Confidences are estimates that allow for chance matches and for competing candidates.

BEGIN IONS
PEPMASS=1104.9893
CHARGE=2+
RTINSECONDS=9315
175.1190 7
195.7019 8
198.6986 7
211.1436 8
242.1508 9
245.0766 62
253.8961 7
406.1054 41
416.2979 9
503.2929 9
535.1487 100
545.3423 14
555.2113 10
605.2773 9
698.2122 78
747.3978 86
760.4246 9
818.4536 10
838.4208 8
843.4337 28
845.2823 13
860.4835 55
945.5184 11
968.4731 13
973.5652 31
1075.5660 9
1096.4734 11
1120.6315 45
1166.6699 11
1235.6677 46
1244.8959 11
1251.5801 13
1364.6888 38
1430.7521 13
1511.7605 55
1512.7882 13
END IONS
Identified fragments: 416.2979: y3, 545.3423: y4, 747.3978: y6, 860.4835: y7, 973.5652: y8, 1120.6315: y9, 1235.6677: y10, 1364.6888: y11, 1511.7605: y12, 406.1054: b3, 535.1487: b4, 698.2122: b5, 845.2823: b6, 1096.4734: parent-NH3(2+), 245.0766: int DE, 555.2113: int FDEY
Top candidate: C(+39.99)FDEYFEDFIISDELRK [0.70]

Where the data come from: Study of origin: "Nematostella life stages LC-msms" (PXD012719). The sample material stems from Nematostella vectensis. Proteolysis: trypsin. Setup: Q Exactive, HCD.